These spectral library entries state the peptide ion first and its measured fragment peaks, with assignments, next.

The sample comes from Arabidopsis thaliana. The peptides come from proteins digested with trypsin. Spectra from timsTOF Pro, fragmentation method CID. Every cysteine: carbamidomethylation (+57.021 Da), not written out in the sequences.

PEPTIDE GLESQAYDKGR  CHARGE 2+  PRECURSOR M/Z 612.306
227.146; 3.5
273.122; 4.7
300.161; 2.4 (b3)
309.128; 11.8
328.148; 2.7
360.238; 12.8 (y3)
360.248; 10.0
361.237; 5.5
368.198; 4.1
384.157; 4.2
410.701; 7.1 (y7-NH3 2+)
411.113; 2.9
418.189; 5.0
418.225; 2.8
419.210; 4.5 (y7 2+)
424.716; 5.1
426.168; 3.8
440.219; 3.5
440.233; 5.2
462.739; 47.3 (y8 2+)
468.212; 7.0
475.267; 4.0 (y4)
504.229; 4.5
509.251; 5.2
509.742; 5.8
516.260; 3.0
518.262; 28.5 (y9-H2O 2+)
518.751; 7.2 (y9-NH3 2+)
539.782; 4.8
584.794; 2.6
586.297; 10.9 (b6)
603.301; 4.2 (prec-H2O 2+)
638.326; 37.6 (y5)
638.359; 9.0
649.333; 3.4
656.316; 3.4
672.423; 2.6
673.453; 3.0
676.310; 5.1
692.353; 12.9 (y6-NH3)
708.345; 3.6
709.372; 62.3 (y6)
709.436; 5.4
732.341; 4.4 (b7-NH3)
758.363; 3.8
804.376; 2.6
807.367; 2.6
814.425; 3.0
820.404; 4.2 (y7-NH3)
821.419; 3.0
837.426; 23.5 (y7)
837.463; 5.0
871.482; 3.6
884.585; 3.8
906.452; 7.9 (y8-H2O)
924.467; 23.2 (y8)
924.500; 3.6
925.374; 3.4
947.488; 3.0
1035.517; 2.6 (y9-H2O)
1053.512; 49.4 (y9)
1054.529; 3.9
1068.608; 3.3
1223.614; 100.0 (prec)
Estimated confidence: very high

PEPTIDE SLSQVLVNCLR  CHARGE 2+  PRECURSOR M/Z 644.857
201.129; 7.0 (b2)
216.099; 4.9 (int(SQ))
241.161; 3.4
269.166; 5.1
270.147; 3.4 (b3-H2O)
288.208; 3.6 (y2)
315.182; 3.4
329.185; 3.5 (int(LSQ))
357.688; 2.8
367.183; 3.2
384.201; 3.2
388.169; 3.4 (int(NCL))
398.205; 14.9 (b4-H2O)
399.165; 3.6
400.210; 3.3
405.200; 3.1
412.235; 2.9
413.281; 3.2
413.313; 3.2
416.225; 18.3 (b4)
428.255; 5.9 (int(LSQV))
429.267; 4.5
448.234; 3.6 (y3)
452.258; 3.7
469.281; 3.6
470.273; 2.9
481.259; 3.0
487.291; 15.3 (a5)
492.792; 4.5
497.266; 3.7
497.278; 11.1 (b5-H2O)
513.775; 5.3
514.727; 2.8
515.285; 15.2 (b5)
518.262; 2.9
546.262; 2.8
562.285; 28.5 (y4)
563.312; 4.0
570.387; 5.0
592.841; 4.7 (y10-NH3 2+)
600.374; 3.4
606.842; 4.2
627.347; 4.6
628.382; 5.4 (b6)
631.880; 4.8
661.299; 4.4
661.357; 57.7 (y5)
662.384; 2.9
663.366; 9.2
673.326; 2.9
702.334; 5.1
772.416; 3.8
774.441; 100.0 (y6)
774.475; 4.5
775.432; 17.4
873.510; 36.8 (y7)
873.562; 6.2
983.553; 22.9
1001.569; 12.9 (y8)
1001.618; 5.0
1029.457; 2.9
1071.583; 3.9 (y9-NH3)
1088.617; 6.9 (y9)
1089.571; 4.0
Estimated confidence: very high